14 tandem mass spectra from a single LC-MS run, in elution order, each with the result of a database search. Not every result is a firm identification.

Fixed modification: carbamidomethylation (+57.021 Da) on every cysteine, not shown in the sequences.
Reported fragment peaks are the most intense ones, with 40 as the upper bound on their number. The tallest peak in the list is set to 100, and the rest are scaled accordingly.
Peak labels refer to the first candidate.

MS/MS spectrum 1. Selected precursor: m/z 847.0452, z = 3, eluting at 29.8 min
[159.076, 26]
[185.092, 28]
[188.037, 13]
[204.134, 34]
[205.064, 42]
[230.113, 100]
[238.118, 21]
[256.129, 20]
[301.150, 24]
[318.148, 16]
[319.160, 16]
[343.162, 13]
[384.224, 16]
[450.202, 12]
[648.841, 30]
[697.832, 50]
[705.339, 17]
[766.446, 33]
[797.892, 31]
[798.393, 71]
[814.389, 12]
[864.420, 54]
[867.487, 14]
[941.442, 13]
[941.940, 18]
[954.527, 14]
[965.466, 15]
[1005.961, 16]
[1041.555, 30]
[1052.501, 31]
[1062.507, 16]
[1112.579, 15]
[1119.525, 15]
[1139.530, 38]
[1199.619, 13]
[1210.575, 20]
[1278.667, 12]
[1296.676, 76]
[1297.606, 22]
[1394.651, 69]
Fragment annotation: 204.134 (y2); 319.160 (y3); 450.202 (y4); 205.064 (b2); 318.148 (b3); 301.150 (y3-H2O); 1119.525 (y10-H3PO4); 941.442 (y17-H3PO4++); 1005.961 (y18-H3PO4++); 1062.507 (y19-H3PO4++); 814.389 (prec-H3PO4+++); 238.118 (int PAS-H2O); 256.129 (int PAS); 384.224 (int PASK); 941.940 (y17-H3PO4++ iso1)
Call: GM[+15.9949]IIEHEGDRPASKT[+79.9663]EIEMDGK [leaning]; else GM[+15.9949]IIEHEGDRPAS[+79.9663]KTEIEMDGK [doubtful]
The doubt is over which residue is modified.

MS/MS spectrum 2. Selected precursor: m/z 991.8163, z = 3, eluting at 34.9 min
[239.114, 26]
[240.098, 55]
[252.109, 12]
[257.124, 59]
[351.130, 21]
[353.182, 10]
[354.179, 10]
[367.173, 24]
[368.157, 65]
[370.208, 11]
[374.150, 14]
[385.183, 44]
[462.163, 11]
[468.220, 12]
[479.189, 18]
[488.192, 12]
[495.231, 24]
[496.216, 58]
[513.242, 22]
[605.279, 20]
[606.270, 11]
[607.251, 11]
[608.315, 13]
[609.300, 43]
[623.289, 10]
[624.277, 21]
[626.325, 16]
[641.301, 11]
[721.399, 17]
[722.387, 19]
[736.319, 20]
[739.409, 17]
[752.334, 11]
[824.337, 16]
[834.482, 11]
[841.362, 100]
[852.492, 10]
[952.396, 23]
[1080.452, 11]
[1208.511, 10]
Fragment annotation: 374.150 (y3); 488.192 (y4); 841.362 (y7); 257.124 (b2); 385.183 (b3); 513.242 (b4); 626.325 (b5); 739.409 (b6); 852.492 (b7); 824.337 (y7-NH3); 952.396 (y8-NH3); 1080.452 (y9-NH3); 1208.511 (y10-NH3); 239.114 (b2-H2O); 240.098 (b2-NH3); 367.173 (b3-H2O); 368.157 (b3-NH3); 495.231 (b4-H2O); 496.216 (b4-NH3); 608.315 (b5-H2O); 609.300 (b5-NH3); 721.399 (b6-H2O); 722.387 (b6-NH3); 834.482 (b7-H2O); 252.109 (int NH); 354.179 (int QQP); 370.208 (int QQL); 468.220 (int PQQN); 605.279 (int PQQNH); 736.319 (int PQQNHM)
Call: QQQQLLIQQQQQQQQQQPQQNHMS [fairly confident]
Mods: none | Precursor error: -0.0 ppm | Explained intensity: 86% | Species: Mus musculus

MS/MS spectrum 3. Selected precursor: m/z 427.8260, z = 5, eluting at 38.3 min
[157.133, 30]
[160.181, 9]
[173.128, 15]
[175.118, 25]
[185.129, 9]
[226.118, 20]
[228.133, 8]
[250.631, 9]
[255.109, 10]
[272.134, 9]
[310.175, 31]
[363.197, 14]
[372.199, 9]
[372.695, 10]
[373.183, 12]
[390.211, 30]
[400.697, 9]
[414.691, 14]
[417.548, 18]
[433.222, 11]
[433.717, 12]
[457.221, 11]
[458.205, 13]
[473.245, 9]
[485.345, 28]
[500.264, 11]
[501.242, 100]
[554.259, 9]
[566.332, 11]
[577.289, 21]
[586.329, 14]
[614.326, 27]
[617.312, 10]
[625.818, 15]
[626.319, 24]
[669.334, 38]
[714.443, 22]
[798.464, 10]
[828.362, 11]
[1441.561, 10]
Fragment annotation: 310.175 (y2); 577.289 (y9++); 625.818 (y10++); 417.548 (y10+++); 669.334 (y11++); 272.134 (b2); 373.183 (b3); 501.242 (b4); 614.326 (b5); 255.109 (b2-NH3); 473.245 (a4); 586.329 (a5); 157.133 (int IA-CO); 185.129 (int IA)
Call: DRTQIALSPNNHEVHIYK [fairly confident]
Mods: none | Precursor error: +0.8 ppm | Explained intensity: 49%

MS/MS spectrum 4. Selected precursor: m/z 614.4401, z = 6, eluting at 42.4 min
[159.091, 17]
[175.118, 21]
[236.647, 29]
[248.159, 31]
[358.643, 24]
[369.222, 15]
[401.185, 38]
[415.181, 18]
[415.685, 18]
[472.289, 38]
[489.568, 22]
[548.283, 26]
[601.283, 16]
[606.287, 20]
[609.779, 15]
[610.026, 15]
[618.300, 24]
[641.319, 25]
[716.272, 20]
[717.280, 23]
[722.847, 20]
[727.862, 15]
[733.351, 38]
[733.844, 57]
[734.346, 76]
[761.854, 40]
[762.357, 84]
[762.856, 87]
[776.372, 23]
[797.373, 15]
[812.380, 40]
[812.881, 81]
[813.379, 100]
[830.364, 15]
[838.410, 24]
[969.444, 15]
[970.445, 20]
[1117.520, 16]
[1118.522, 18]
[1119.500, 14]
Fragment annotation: 175.118 (y1); 472.289 (y4); 236.647 (y4++); 548.283 (y9++); 641.319 (y10++); 722.847 (y11++); 159.091 (Imm-W)
Call: IGHHS[+79.9663]TSDDSSAYRSVDEVNYWDKQDHPISR [doubtful]; else IGHHSTS[+79.9663]DDSSAYRSVDEVNYWDKQDHPISR [doubtful]; else IGHHSTSDDS[+79.9663]SAYRSVDEVNYWDKQDHPISR [doubtful]; else IGHHSTSDDSS[+79.9663]AYRSVDEVNYWDKQDHPISR [doubtful]
The doubt is over which residue is modified.

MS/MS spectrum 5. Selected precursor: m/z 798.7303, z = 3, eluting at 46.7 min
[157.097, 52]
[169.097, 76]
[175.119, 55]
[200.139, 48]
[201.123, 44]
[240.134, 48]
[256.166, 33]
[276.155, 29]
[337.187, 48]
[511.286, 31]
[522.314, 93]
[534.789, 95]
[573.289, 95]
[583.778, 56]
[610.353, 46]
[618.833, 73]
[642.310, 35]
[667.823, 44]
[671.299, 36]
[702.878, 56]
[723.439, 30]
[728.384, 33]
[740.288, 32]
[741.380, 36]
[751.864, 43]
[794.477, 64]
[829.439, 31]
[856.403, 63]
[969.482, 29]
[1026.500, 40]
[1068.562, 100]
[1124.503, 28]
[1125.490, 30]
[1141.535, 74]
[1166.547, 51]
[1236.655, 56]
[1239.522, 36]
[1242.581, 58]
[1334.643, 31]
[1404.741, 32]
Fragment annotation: 175.119 (y1); 522.314 (y4); 1166.547 (y10); 583.778 (y10++); 1334.643 (y12); 667.823 (y12++); 751.864 (y14++); 200.139 (b2); 671.299 (y5-H2O); 829.439 (y7-H3PO4); 1068.562 (y10-H3PO4); 534.789 (y10-H3PO4++); 1236.655 (y12-H3PO4); 618.833 (y12-H3PO4++); 1404.741 (y14-H3PO4); 702.878 (y14-H3PO4++); 511.286 (b5-H3PO4); 610.353 (b6-H3PO4); 723.439 (b7-H3PO4); 794.477 (b8-H3PO4); 169.097 (int AP); 240.134 (int APA); 337.187 (int APAP)
Call: AKS[+79.9663]ELVLAPAPAPAATHS[+79.9663]PLHR [fairly confident]
Mods: phosphorylation on S3 and phosphorylation on S18 | Precursor error: +1.4 ppm | Explained intensity: 62% | Species: Mus musculus

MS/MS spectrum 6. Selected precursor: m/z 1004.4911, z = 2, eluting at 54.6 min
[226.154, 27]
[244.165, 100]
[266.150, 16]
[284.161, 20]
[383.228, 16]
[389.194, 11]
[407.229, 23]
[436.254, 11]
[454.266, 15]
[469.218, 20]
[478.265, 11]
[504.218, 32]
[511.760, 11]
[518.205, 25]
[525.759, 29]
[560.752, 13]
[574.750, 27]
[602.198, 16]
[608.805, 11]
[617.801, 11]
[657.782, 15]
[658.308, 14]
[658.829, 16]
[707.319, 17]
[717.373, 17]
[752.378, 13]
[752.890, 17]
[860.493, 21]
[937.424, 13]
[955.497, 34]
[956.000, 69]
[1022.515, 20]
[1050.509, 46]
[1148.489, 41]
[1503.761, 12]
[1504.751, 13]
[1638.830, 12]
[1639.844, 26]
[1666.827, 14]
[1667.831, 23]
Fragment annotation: 244.165 (y2); 407.229 (y3); 478.265 (y4); 860.493 (y8); 602.198 (b4); 518.205 (b9++); 1148.489 (b10); 574.750 (b10++); 226.154 (y2-H2O); 752.890 (y15-NH3++); 389.194 (b3-H3PO4); 504.218 (b4-H3PO4); 937.424 (b9-H3PO4); 469.218 (b9-H3PO4++); 1050.509 (b10-H3PO4); 525.759 (b10-H3PO4++); 617.801 (b12-H3PO4++); 657.782 (b12-H2O++); 707.319 (b13-H2O++); 1503.761 (b15-H3PO4); 1666.827 (b16-H3PO4); 955.497 (prec-H3PO4++); 266.150 (int PSV-H2O); 284.161 (int PSV); 383.228 (int PSVV); 454.266 (int PSVVA); 956.000 (prec-H3PO4++ iso1); 1667.831 (b16-H3PO4 iso1)
Call: RYS[+79.9663]DHAGPAIPSVVAYPK [fairly confident]
Mods: phosphorylation on S3 | Precursor error: +3.0 ppm | Explained intensity: 80% | Species: Mus musculus

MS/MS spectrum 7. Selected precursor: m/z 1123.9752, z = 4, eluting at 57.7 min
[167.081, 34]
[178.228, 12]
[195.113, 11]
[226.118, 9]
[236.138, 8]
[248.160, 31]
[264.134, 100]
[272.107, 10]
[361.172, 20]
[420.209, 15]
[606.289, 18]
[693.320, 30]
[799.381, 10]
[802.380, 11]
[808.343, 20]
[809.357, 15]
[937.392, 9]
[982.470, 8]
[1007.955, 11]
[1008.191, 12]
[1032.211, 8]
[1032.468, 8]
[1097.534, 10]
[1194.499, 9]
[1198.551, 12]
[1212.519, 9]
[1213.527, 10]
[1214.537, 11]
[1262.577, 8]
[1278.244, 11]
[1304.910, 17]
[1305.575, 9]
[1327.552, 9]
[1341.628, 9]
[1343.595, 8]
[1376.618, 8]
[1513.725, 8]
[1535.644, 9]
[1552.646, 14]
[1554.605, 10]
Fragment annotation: 248.160 (y2); 420.209 (y4); 606.289 (y5); 693.320 (y6); 808.343 (y7); 937.392 (y8); 1212.519 (y10); 1327.552 (y11); 1552.646 (y13); 1194.499 (y10-H2O); 1535.644 (y13-NH3); 272.107 (b3-H3PO4); 1213.527 (y10 iso1); 1214.537 (y10 iso2)
Call: MAS[+79.9663]PPPSGPPSAAHTPFHQS[+79.9663]PVEEKSEPQDFQEDSWGDTK [doubtful]; else MAS[+79.9663]PPPSGPPSAAHT[+79.9663]PFHQSPVEEKSEPQDFQEDSWGDTK [doubtful]; else MASPPPSGPPSAAHT[+79.9663]PFHQS[+79.9663]PVEEKSEPQDFQEDSWGDTK [doubtful]; else MAS[+79.9663]PPPSGPPSAAHTPFHQSPVEEKS[+79.9663]EPQDFQEDSWGDTK [doubtful]
The doubt is over which residue is modified.

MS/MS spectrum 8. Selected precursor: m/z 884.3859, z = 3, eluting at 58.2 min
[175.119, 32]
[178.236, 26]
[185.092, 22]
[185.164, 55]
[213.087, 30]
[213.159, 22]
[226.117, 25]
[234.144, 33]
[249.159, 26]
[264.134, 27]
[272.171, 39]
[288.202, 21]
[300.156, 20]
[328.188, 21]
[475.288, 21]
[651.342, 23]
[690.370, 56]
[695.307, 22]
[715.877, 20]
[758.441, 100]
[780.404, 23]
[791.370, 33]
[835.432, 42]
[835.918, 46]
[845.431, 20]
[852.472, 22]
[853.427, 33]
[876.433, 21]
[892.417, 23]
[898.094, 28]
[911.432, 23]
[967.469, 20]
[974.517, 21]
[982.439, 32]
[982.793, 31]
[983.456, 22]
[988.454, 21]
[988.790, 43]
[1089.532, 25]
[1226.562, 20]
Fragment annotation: 234.144 (y2); 475.288 (y5); 758.441 (y8); 974.517 (y10); 1089.532 (y11); 213.159 (b2); 328.188 (b3); 185.164 (a2); 300.156 (int DAI)
Call: LVDAICDKMS[+79.9663]DSM[+15.9949]DTDPSVLGASK [doubtful]; else LVDAICDKM[+15.9949]SDS[+79.9663]MDTDPSVLGASK [doubtful]; else LVDAICDKM[+15.9949]S[+79.9663]DSMDTDPSVLGASK [doubtful]
The doubt is over which residue is modified.
Species: Mus musculus

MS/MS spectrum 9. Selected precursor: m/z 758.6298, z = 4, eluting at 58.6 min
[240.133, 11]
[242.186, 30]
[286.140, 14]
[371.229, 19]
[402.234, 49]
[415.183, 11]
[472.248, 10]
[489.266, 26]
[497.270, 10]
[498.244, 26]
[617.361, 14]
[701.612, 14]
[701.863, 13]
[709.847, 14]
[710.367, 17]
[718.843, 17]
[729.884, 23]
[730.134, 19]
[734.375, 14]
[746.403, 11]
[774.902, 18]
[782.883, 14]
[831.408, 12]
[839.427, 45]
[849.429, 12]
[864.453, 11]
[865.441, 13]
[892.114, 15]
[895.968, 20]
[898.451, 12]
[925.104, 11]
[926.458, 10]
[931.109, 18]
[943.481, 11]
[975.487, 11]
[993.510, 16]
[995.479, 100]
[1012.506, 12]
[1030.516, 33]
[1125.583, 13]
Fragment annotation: 402.234 (y4); 489.266 (y5); 617.361 (y6); 746.403 (y7); 242.186 (b2); 371.229 (b3); 497.270 (b9++); 774.902 (b14++); 839.427 (b15++); 895.968 (b16++); 943.481 (y9-H3PO4); 1030.516 (y10-H3PO4); 701.863 (b13-NH3++); 286.140 (int GLD); 415.183 (int EGLD)
Call: LKEGLDISHLQGQEELLSS[+79.9663]QEKSPGTK [fairly confident]; else LKEGLDISHLQGQEELLS[+79.9663]SQEKSPGTK [doubtful]
The doubt is over which residue is modified.
Mods: phosphorylation on S19 | Precursor error: -0.3 ppm | Explained intensity: 42% | Species: Mus musculus

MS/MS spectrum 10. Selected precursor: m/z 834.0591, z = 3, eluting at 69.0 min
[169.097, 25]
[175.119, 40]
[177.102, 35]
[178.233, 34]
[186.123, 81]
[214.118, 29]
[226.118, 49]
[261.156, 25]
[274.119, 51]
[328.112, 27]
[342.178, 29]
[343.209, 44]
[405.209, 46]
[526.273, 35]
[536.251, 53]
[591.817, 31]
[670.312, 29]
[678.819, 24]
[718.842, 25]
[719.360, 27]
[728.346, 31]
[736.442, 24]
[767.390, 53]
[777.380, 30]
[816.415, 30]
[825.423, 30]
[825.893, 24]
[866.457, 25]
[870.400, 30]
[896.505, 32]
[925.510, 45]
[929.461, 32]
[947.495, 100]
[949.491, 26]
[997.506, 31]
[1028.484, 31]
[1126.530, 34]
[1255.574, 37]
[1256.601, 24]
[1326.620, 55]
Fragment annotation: 261.156 (y2); 405.209 (y4); 536.251 (y5); 777.380 (y7); 947.495 (y9); 816.415 (y8-H2O); 274.119 (b3-H3PO4); 929.461 (b8-H3PO4); 678.819 (b12-H3PO4++); 728.346 (b13-H3PO4++); 177.102 (a2)
Call: GFS[+79.9663]EEQLRQGQNVIGLQMGSNK [fairly confident]
Mods: phosphorylation on S3 | Precursor error: -0.9 ppm | Explained intensity: 31% | Species: Mus musculus
Probable co-eluting peptide: NVQAEEMVEFSSGLK (2+, m/z 834.40): 214.118 (b2); 342.178 (b3); 767.390 (y7); 866.457 (y8); 997.506 (y9); 1326.620 (y12)

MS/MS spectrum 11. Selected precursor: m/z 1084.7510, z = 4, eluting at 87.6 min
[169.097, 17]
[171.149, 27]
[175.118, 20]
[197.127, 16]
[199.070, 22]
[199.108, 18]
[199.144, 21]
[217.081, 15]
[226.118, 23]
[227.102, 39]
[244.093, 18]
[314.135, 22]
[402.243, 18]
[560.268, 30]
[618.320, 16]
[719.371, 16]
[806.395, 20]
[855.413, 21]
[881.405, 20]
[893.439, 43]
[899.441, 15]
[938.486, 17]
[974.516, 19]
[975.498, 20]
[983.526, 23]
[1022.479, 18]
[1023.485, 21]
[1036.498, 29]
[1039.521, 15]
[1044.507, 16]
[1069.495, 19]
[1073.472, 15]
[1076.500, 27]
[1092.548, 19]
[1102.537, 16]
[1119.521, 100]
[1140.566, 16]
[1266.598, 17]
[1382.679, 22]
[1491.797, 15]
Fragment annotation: 175.118 (y1); 402.243 (y3); 618.320 (y5); 719.371 (y6); 806.395 (y7); 893.439 (y8); 1022.479 (y9); 1119.521 (y10); 560.268 (y10++); 1266.598 (y11); 199.144 (b2); 938.486 (b9-H2O); 171.149 (a2); 199.070 (int SE-H2O); 199.108 (int TP); 217.081 (int SE); 227.102 (int EP); 314.135 (int EPS); 1023.485 (y9 iso1)
Call: VVEPSETLTIVSETPTEVHPEPS[+79.9663]PSTMDFPESSTTDVQR [doubtful]; else VVEPSETLTIVSET[+79.9663]PTEVHPEPSPSTMDFPESSTTDVQR [doubtful]; else VVEPS[+79.9663]ETLTIVSETPTEVHPEPSPSTMDFPESSTTDVQR [doubtful]; else VVEPSETLTIVS[+79.9663]ETPTEVHPEPSPSTMDFPESSTTDVQR [doubtful]
The doubt is over which residue is modified.

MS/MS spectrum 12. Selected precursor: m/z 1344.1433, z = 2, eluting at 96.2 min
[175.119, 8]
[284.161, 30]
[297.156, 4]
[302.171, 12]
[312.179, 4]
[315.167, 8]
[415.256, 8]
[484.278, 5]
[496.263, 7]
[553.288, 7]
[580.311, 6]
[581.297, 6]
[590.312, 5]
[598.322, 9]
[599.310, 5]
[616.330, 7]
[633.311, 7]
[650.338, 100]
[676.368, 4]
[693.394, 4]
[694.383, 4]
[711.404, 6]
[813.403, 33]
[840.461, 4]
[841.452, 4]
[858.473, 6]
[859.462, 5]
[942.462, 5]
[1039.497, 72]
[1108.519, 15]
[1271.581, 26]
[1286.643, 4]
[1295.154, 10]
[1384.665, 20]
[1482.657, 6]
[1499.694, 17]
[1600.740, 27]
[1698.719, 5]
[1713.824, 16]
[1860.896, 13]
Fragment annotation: 175.119 (y1); 312.179 (y2); 496.263 (y4); 553.288 (y5); 650.338 (y6); 813.403 (y7); 1039.497 (y9); 1482.657 (y12); 1698.719 (y14); 302.171 (b3); 415.256 (b4); 616.330 (b6); 633.311 (y6-NH3); 1108.519 (y10-H3PO4); 1271.581 (y11-H3PO4); 1384.665 (y12-H3PO4); 1499.694 (y13-H3PO4); 1600.740 (y14-H3PO4); 1713.824 (y15-H3PO4); 1860.896 (y16-H3PO4); 284.161 (b3-H2O); 598.322 (b6-H2O); 599.310 (b6-NH3); 711.404 (b7-H2O); 858.473 (b8-H2O); 859.462 (b8-NH3); 1295.154 (prec-H3PO4++); 297.156 (int INS-H2O); 315.167 (int INS)
Call: STLINSLFLTDLYS[+79.9663]PEYPGPSHR [confident]
Mods: phosphorylation on S14 | Precursor error: +1.5 ppm | Explained intensity: 91% | Species: Mus musculus

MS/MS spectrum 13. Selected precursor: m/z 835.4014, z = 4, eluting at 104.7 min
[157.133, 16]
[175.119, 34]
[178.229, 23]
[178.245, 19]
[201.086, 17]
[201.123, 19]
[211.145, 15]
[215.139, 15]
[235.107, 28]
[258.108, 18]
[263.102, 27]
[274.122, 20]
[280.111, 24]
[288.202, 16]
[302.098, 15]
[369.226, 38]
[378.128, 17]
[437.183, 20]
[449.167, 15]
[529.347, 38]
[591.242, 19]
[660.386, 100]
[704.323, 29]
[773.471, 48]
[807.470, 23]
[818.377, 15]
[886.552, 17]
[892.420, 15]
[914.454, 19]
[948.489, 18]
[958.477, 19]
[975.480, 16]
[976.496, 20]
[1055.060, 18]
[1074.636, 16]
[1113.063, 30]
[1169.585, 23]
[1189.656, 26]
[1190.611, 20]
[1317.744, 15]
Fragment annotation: 175.119 (y1); 288.202 (y2); 529.347 (y4); 660.386 (y5); 773.471 (y6); 886.552 (y7); 1074.636 (y9); 1189.656 (y10); 1317.744 (y11); 591.242 (b6); 704.323 (b7); 1055.060 (y18-H3PO4++); 201.086 (int AE); 215.139 (int TL); 235.107 (int FD-CO); 263.102 (int FD); 302.098 (int DDA); 378.128 (int FDD); 449.167 (int AFDD)
Call: AAFDDAIAELDTLS[+79.9663]EESYKDSTLIMQLLR [tentative]; else AAFDDAIAELDT[+79.9663]LSEESYKDSTLIMQLLR [doubtful]; else AAFDDAIAELDTLSEES[+79.9663]YKDSTLIMQLLR [doubtful]
The doubt is over which residue is modified.
Species: Mus musculus

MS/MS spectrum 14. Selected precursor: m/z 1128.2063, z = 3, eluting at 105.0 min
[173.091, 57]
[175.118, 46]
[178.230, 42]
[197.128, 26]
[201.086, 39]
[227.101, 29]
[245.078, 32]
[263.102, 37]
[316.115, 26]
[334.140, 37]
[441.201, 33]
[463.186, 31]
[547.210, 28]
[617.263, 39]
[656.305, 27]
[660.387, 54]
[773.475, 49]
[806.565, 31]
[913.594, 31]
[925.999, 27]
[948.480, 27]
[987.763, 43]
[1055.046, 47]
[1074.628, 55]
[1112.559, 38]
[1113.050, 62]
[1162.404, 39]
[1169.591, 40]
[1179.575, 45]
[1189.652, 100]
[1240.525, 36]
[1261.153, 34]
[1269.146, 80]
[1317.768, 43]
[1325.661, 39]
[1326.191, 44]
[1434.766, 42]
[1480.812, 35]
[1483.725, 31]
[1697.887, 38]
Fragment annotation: 175.118 (y1); 660.387 (y5); 773.475 (y6); 1074.628 (y9); 1189.652 (y10); 1317.768 (y11); 1480.812 (y12); 173.091 (b2); 1055.046 (y18-H3PO4++); 1112.559 (y19-H3PO4++); 1269.146 (y22-H3PO4++); 1325.661 (y23-H3PO4++); 617.263 (b6-H2O); 1240.525 (b22-NH3++); 201.086 (int EA); 245.078 (int DE); 263.102 (int FD); 316.115 (int DEA); 334.140 (int AFD)
Call: TAFDEAIAELDTLS[+79.9663]EESYKDSTLIMQLLR [tentative]; else TAFDEAIAELDT[+79.9663]LSEESYKDSTLIMQLLR [doubtful]; else TAFDEAIAELDTLSEES[+79.9663]YKDSTLIMQLLR [doubtful]
The doubt is over which residue is modified.
Species: Mus musculus

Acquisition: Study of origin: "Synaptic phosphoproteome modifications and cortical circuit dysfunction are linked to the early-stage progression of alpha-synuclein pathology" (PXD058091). Sampled organism(s): Mus musculus. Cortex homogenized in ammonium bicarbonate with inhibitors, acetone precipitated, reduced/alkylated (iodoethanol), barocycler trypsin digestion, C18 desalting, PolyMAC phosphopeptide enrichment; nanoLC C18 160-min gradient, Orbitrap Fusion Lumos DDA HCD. Sample details: strain: C57; material: sensorimotor cortex homogenate; treatment: alpha-synuclein preformed fibrils; time: 3 months post-injection; extract: phosphopeptide enrichment (PolyMAC). The digesting enzyme was trypsin. Recorded with HCD fragmentation (instrument: Orbitrap Fusion Lumos).